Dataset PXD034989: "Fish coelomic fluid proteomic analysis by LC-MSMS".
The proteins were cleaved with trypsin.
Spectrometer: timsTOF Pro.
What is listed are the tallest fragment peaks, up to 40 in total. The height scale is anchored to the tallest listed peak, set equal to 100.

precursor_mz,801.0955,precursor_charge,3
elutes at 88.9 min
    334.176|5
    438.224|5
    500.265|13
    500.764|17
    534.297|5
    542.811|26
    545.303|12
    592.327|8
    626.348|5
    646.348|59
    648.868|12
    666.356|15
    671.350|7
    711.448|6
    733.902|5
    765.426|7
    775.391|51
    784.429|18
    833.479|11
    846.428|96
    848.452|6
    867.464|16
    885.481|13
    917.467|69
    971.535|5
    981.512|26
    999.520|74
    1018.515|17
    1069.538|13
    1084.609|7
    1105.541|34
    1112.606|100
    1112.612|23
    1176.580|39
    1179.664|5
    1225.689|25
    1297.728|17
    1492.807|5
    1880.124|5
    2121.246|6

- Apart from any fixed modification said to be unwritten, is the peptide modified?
  None.

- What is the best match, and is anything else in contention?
  * SFVISHLTNILASTAAETQELR 0.99

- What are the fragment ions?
  334.176 is b_3 | 500.265 is b_9²⁺ | 534.297 is b_5 | 545.303 is y_4 | 646.348 is y_5 | 648.868 is b_12²⁺ | 671.350 is b_6 | 733.902 is b_14-H2O²⁺ | 775.391 is y_6 | 784.429 is b_7 | 846.428 is y_7 | 867.464 is b_8-H2O | 885.481 is b_8 | 917.467 is y_8 | 971.535 is a_9 | 981.512 is b_9-H2O | 999.520 is b_9 | 1018.515 is y_9 | 1084.609 is a_10 | 1105.541 is y_10 | 1112.612 is b_10 | 1176.580 is y_11 | 1225.689 is b_11